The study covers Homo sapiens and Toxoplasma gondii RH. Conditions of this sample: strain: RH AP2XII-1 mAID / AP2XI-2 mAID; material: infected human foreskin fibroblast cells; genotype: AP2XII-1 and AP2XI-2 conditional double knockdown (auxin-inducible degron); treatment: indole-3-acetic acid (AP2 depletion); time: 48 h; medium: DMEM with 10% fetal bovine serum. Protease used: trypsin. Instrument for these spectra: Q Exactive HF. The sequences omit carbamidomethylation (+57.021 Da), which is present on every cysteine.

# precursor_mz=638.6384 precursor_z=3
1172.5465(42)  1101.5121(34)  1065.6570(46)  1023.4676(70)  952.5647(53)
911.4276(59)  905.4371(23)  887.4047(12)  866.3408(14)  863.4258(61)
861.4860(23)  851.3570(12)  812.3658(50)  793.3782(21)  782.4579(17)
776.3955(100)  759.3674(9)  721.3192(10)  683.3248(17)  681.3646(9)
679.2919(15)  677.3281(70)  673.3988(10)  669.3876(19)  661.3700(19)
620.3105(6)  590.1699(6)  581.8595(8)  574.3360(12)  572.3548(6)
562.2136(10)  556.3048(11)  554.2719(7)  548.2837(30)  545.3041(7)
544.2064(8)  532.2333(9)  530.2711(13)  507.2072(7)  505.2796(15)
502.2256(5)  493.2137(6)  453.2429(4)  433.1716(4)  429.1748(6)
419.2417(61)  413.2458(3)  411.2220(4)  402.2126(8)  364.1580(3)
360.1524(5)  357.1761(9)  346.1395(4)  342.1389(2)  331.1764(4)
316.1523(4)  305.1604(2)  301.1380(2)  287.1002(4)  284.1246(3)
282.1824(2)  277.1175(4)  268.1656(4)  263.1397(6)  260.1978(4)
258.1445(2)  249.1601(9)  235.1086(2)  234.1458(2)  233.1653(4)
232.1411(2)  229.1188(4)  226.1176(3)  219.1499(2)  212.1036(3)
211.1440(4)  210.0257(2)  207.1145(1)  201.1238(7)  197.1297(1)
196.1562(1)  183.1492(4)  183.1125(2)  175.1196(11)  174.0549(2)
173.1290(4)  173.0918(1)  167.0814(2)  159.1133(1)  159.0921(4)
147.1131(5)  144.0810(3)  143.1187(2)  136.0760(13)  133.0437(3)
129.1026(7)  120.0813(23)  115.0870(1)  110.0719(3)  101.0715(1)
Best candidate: ESFTDVLVCSVGDNMLK
P(correct): 99%
Other candidates: none
Bond coverage: 9 of 16
Labelled peaks: 120.0813 F immonium, 129.1026 y1-H2O, 133.0437 C(cam) immonium, 147.1131 y1, 260.1978 y2, 287.1002 internal-GDN, 316.1523 internal-TDV, 346.1395 b3-H2O, 505.2796 y4, 562.2136 b5-H2O, 620.3105 y5, 677.3281 y6, 679.2919 b6, 759.3674 y7-NH3, 776.3955 y7, 863.4258 y8, 1023.4676 y9